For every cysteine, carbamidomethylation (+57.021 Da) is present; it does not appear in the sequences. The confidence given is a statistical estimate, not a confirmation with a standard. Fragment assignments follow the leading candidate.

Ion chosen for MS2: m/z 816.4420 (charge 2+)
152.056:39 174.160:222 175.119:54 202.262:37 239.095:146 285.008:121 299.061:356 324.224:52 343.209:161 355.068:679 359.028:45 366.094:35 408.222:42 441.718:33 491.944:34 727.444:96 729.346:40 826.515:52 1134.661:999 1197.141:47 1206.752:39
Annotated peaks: 175.119 y1 +R | 343.209 y3 +PA | 727.444 y7 | 826.515 y8 +V | 1134.661 y11 +PPN | 408.222 int PPNV
Peptide: [-17.0265]-QLASDPPNVIVATPAR
Confidence in the match: 90%
Elemental formula: C72H118N20O23 | Theoretical neutral mass: 1630.8679 Da | Matched intensity: 42% | Taxon: Caenorhabditis elegans | Measured neutral mass: 1630.869 Da

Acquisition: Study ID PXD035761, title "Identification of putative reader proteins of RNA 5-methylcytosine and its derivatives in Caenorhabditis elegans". Organism of origin: Caenorhabditis elegans. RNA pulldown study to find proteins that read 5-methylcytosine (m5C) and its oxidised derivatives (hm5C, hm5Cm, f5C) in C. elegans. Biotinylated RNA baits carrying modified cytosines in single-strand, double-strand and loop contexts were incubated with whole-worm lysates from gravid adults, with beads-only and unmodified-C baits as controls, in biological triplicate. The sample: material: whole worm lysate, RNA bait pulldown; time: gravid adult; medium: NGM plates with E. coli HB101. The protease used was trypsin. The instrument in this experiment was Q Exactive. The software merged each recognised isotope cluster into one peak at charge 1.